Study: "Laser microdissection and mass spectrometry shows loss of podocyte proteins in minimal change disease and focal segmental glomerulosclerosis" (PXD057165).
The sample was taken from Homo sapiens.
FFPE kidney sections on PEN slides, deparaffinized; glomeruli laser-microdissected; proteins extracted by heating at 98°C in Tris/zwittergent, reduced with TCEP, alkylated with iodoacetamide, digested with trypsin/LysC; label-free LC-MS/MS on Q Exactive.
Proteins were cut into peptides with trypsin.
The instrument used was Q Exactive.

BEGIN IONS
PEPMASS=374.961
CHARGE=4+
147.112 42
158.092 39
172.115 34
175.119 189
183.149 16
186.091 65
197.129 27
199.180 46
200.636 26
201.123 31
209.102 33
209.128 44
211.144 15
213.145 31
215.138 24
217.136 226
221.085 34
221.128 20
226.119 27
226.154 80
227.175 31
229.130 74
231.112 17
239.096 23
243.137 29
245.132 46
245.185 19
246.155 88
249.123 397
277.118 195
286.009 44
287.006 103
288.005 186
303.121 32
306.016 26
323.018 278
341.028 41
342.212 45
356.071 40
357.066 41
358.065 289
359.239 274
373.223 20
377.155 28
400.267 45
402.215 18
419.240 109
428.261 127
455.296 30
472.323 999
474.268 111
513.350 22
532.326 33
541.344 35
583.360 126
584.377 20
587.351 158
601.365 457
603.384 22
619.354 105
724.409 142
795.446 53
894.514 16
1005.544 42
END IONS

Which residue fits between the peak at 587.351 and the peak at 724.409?
gap=137.058; residue=histidine (H); residue mass=137.059

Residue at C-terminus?
Arginine (R).

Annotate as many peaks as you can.
ion	m/z
y_1-17	158.092
y_1	175.119
b_2-17	209.128
b_2	226.154
y_2-17	229.130
y_2	246.155
y_3-17	342.212
y_3	359.239
b_4	474.268
y_5	587.351
y_6	724.409
y_7	795.446
y_8	894.514
b_9-18	1005.544

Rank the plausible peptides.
{"KPTFEVAHLDLAR": "95%"}

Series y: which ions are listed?
y1, y2, y3, y5, y6, y7 and y8.

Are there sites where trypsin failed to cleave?
None present.